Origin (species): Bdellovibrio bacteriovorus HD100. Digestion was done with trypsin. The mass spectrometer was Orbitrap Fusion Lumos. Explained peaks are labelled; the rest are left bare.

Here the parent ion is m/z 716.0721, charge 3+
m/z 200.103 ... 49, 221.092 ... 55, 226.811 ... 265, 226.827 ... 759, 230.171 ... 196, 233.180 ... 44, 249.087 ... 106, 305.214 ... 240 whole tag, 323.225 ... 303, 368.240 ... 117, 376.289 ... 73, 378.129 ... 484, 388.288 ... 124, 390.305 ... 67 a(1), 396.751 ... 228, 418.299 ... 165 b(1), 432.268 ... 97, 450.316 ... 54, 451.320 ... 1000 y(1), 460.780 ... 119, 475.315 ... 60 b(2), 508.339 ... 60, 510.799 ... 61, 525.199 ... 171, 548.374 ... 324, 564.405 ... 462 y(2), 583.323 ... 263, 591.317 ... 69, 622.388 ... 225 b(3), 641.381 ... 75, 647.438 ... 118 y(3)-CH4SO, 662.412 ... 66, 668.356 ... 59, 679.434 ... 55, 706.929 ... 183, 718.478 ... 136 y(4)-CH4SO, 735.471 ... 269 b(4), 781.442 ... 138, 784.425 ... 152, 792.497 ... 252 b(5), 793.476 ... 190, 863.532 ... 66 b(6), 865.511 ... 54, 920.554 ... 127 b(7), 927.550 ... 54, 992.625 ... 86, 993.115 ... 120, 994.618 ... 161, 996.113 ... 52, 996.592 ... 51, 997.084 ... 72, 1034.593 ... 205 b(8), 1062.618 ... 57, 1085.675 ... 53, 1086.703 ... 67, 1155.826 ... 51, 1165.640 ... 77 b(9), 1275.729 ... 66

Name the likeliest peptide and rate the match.
[+304.2071]-IGFLGAGNMAQAM[+15.9949]IK[+304.2071] (90%) or [+304.2071]-IGFLGAGNM[+15.9949]AQAMIK[+304.2071] (10%)
The peaks do not settle the modification site.